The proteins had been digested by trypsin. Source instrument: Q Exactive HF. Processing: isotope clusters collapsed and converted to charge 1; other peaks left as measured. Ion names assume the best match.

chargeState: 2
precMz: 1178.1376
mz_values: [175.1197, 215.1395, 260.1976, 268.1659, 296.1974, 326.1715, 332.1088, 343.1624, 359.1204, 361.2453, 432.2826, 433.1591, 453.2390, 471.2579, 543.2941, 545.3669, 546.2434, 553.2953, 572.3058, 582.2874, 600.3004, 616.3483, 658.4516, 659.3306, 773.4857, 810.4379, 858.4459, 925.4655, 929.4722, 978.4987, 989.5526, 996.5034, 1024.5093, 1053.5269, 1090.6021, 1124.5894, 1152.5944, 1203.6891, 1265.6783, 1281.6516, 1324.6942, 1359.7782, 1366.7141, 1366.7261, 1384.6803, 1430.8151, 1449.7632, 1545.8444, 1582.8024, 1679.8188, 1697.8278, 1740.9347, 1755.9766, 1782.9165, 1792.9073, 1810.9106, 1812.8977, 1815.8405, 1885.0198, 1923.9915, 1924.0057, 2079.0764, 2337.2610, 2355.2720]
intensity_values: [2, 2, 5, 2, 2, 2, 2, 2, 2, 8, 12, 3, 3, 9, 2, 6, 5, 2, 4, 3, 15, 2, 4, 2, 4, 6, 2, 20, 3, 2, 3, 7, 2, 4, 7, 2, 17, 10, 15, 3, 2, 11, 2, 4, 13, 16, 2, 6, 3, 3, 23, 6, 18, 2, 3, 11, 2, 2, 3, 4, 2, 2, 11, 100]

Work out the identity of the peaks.
- 2355.2720: precursor
- 1697.8278: b17
- 925.4655: b9
- 1755.9766: y17
- 1152.5944: b12
- 1430.8151: y14
- 600.3004: b6
- 1265.6783: b13
- 432.2826: y4
- 1810.9106: b18
- 1359.7782: y13
- 1203.6891: y11
- 471.2579: b5
- 361.2453: y3
- 1090.6021: y10
- 996.5034: b10
- 810.4379: b8
- 1545.8444: y15
- 545.3669: y5
- 260.1976: y2
- 658.4516: y6
- 1053.5269: b11
- 1923.9915: b19
- 572.3058: a6
- 1366.7261: b14
- 773.4857: y7
- 989.5526: y9
- 1885.0198: y18
- 582.2874: b6-H2O
- 1582.8024: b16
- 433.1591: int(TTDD)
- 1679.8188: b17-H2O
- 1792.9073: b18-H2O
- 1449.7632: b15-H2O
- 359.1204: int(GGDE)
- 326.1715: int(PLD)
- 1782.9165: a18
- 332.1088: int(TDD)
- 978.4987: b10-H2O
- 215.1395: int(LT)
- 343.1624: int(LGGD)

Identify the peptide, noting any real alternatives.
KLGGDEPLDAGVLTTDDIIATIK
Posterior probability: 99%

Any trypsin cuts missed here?
The chain stayed uncut after K1, which makes 1.